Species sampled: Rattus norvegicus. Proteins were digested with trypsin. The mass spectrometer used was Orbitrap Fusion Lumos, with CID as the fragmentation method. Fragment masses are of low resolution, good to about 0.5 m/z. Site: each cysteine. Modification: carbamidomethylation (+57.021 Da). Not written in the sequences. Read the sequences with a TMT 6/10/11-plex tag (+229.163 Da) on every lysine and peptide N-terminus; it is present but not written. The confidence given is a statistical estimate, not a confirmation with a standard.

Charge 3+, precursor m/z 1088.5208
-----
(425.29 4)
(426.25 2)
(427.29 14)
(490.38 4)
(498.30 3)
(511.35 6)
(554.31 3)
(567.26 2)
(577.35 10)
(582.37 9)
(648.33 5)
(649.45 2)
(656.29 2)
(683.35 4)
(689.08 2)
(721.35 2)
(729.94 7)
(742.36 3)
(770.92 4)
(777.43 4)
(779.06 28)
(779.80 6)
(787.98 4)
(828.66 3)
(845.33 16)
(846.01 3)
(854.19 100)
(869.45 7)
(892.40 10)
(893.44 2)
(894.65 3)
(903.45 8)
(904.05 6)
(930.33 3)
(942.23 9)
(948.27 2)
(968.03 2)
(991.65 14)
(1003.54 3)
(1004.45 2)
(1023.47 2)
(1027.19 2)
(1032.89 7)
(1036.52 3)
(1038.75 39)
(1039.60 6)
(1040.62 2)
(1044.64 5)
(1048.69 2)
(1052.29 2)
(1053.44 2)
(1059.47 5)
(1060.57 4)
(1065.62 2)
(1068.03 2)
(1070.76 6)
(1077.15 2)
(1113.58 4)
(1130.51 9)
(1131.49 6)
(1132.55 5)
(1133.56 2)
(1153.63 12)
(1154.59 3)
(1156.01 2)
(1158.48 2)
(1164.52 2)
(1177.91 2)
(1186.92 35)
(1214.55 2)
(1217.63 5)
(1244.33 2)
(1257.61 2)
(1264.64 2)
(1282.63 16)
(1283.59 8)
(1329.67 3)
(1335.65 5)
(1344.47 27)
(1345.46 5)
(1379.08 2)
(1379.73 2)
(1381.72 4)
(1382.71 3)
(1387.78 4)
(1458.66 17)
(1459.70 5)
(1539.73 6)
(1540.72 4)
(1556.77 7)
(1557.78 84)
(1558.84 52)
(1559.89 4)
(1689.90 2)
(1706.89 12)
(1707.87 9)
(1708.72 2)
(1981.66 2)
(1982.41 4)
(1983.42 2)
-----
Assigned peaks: 490.38: y2 +KN | 577.35: y3 +S | 648.33: y4 +A | 777.43: y5 +E | 892.40: y6 +D | 1153.63: y8 +NF | 1282.63: y9 +E | 1381.72: y10 +V | 1706.89: y13 +PDL | 854.19: y13++ | 903.45: y14++ +V | 968.03: y15++ +E | 511.35: b3 +APL | 582.37: b4 +A | 683.35: b5 +T | 869.45: b7 +GE | 1214.55: b10 +DDD | 1329.67: b11 +D | 1458.66: b12 +E | 1557.78: b13 +V | 942.23: b16++ +PDL | 991.65: b17++ +V | 1186.92: b20++ +ENF | 1344.47: b23++ +DEA | 1387.78: b24++ +S | 1264.64: y9-H2O | 1539.73: b13-H2O | 845.33: y13-NH3++ or y13-H2O++ | 649.45: y4 isotope | 893.44: y6 isotope | 1154.59: y8 isotope | 1283.59: y9 isotope | 1382.71: y10 isotope | 1459.70: b12 isotope | 1540.72: b13-H2O isotope | 1558.84: b13 isotope | 1707.87: y13 isotope
Proposed peptide: APLATGEDDDDEVPDLVENFDEASKN (firm, 99%)
Calculated monoisotopic mass: 3262.5407 Da | Explained intensity: 65% | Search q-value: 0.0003 | Stretches of unproven order: A1-L3, G6-E7, P14-L16, N19-F20, K25-N26